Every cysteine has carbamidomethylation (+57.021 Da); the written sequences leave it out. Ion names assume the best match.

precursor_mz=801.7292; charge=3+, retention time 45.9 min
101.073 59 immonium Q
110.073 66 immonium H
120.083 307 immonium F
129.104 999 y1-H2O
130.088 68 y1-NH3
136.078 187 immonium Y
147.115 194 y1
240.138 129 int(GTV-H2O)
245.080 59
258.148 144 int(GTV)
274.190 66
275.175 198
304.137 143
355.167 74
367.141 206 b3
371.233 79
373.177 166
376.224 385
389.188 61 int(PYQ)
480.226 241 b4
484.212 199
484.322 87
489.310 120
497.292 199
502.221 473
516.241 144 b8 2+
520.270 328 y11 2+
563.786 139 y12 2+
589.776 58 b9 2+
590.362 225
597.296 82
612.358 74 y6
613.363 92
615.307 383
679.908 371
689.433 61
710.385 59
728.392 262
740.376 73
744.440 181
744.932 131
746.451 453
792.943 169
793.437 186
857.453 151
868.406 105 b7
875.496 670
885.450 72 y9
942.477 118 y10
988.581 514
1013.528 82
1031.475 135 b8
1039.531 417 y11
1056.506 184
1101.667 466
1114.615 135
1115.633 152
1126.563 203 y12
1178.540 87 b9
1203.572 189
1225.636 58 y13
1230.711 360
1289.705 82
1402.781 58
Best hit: DNHIPYQYFVSPGGTDAGTVHK (0.99)
Modified residues: none
Calculated mass: 2402.1291 Da
Precursor error: +15.2 ppm
Neutral mass: 2402.166 Da
Order not fixed by the main ion series: D1-H3, P5-Q7, G14-D16, A17-H21
Probable co-eluting peptide: DEKELIEGVTITQK/2 at m/z 801.94, with b2 245.080, y2 275.175, b3 373.177, y3 376.224, y4 489.310, b4 502.221, y5 590.362, b5 615.307, y6 689.433, b6 728.392, y7 746.451, y8 875.496, y9 988.581, b9 1013.528, y10 1101.667, y11 1230.711

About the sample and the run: The sample: material: bacterial cells; medium: meat simulation medium; time: exponential growth phase. Digestion enzyme: trypsin. Instrument used: Q Exactive HF-X. Fragmentation used: HCD.